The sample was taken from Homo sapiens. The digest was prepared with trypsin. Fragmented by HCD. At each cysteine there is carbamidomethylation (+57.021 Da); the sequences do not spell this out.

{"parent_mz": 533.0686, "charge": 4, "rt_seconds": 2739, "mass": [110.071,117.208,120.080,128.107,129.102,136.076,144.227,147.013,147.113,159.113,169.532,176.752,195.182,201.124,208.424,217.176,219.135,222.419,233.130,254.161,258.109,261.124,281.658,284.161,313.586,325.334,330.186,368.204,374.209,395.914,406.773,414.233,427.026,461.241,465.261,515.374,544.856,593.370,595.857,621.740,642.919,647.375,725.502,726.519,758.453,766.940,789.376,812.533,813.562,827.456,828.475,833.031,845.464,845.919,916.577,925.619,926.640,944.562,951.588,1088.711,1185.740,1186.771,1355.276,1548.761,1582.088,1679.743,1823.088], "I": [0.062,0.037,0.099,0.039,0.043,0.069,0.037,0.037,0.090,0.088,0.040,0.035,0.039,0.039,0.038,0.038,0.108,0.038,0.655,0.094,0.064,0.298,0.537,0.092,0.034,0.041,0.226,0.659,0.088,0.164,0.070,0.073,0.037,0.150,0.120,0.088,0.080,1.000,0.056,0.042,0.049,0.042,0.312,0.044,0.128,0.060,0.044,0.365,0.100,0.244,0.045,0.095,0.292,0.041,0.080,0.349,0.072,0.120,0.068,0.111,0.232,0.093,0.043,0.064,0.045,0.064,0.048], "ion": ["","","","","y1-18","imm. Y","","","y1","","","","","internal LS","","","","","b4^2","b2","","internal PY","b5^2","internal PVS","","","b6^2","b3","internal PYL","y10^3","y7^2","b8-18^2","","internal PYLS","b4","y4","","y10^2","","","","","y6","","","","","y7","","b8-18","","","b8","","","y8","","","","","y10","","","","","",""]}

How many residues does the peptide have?
Residues: 19.

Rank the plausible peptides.
RPNPPPVSVPYLSPLVLRK 0.99

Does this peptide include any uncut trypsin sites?
1 missed: after R18.

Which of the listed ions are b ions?
b2, b3, b4, b5, b6 and b8.